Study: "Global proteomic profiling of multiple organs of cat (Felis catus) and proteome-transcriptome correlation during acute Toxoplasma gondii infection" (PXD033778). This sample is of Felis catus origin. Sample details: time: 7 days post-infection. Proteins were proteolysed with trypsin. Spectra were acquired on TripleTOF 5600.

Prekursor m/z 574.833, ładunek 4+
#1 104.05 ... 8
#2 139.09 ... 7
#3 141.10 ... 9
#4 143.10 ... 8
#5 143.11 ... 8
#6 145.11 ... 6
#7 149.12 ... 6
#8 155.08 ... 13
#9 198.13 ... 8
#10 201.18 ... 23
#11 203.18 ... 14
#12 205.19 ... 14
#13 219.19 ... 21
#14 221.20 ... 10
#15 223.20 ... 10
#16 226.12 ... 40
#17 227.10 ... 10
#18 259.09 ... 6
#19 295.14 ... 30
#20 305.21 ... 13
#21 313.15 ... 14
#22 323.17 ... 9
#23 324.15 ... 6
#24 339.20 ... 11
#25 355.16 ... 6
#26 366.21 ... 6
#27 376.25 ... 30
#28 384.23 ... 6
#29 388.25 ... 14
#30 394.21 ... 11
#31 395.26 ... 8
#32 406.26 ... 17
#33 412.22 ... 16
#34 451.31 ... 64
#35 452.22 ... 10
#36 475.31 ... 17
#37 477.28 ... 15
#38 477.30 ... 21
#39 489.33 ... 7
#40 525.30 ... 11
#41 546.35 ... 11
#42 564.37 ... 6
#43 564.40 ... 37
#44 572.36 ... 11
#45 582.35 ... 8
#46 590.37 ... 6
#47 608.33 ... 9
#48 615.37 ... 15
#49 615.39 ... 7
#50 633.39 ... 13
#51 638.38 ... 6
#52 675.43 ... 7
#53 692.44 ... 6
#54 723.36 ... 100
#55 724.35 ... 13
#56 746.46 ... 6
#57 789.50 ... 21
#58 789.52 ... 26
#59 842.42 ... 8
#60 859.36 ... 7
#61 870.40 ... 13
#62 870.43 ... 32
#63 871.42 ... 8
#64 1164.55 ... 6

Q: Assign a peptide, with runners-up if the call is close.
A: (itraq8)-TAMDFPGASVILPQLK(itraq8) (0.99)

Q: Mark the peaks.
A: immonium M = 104.05 | int(PGA) = 226.12 | whole tag = 305.21 | int(LPQ) = 339.20 | y4^2 = 395.26 | b1 = 406.26 | int(PGASV) = 412.22 | y1 = 451.31 | b2 = 477.30 | int(PGASVI) = 525.30 | y2 = 564.40 | b3 = 608.33 | y3-NH3 = 675.43 | b4 = 723.36 | y4 = 789.52 | b5 = 870.43 | b9-H2O = 1164.55

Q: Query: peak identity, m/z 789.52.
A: m/z 789.52, ion y4, the last 4 residues (PQLK), charge 1+.

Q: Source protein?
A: Aminomethyltransferase (AMT, A0ABI7ZV58), residues 298 to 313.

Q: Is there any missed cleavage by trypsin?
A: None.

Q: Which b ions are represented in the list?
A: b1, b2, b3, b4 and b5.